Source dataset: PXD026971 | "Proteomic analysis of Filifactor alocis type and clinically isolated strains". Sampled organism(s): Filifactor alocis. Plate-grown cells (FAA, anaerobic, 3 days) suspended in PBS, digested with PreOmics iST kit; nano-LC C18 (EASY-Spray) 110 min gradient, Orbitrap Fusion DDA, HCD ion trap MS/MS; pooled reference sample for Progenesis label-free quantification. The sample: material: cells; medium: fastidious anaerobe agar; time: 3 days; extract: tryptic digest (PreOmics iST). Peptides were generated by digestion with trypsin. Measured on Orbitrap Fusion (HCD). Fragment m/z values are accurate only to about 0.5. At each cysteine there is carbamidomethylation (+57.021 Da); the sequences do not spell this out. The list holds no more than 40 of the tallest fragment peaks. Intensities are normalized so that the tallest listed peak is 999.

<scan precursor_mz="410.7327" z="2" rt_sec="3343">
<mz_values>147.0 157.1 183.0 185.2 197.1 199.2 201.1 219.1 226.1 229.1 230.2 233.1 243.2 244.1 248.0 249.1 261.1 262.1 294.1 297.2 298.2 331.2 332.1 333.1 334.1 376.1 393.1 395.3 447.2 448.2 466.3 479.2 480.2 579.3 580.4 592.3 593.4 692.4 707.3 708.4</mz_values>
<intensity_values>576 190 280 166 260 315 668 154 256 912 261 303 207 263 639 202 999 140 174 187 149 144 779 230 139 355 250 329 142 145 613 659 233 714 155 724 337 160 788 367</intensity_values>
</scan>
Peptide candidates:
#1 IDLFANK - 99%
PTMs: none; Chemical formula: C38H61N9O11; Calculated mass: 819.4491 Da; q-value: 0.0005; From protein: GTP diphosphokinase (HMPREF0389_00469, D6GSB2); Location: 382-388; Organism: Filifactor alocis
Annotated peaks: 147.0: y1 | 261.1: y2 | 332.1: y3 | 479.2: y4 | 592.3: y5 | 707.3: y6 | 229.1: b2 | 243.2: y2-H2O | 244.1: y2-NH3 | 201.1: a2 | 480.2: y4 13C | 593.4: y5 13C | 708.4: y6 13C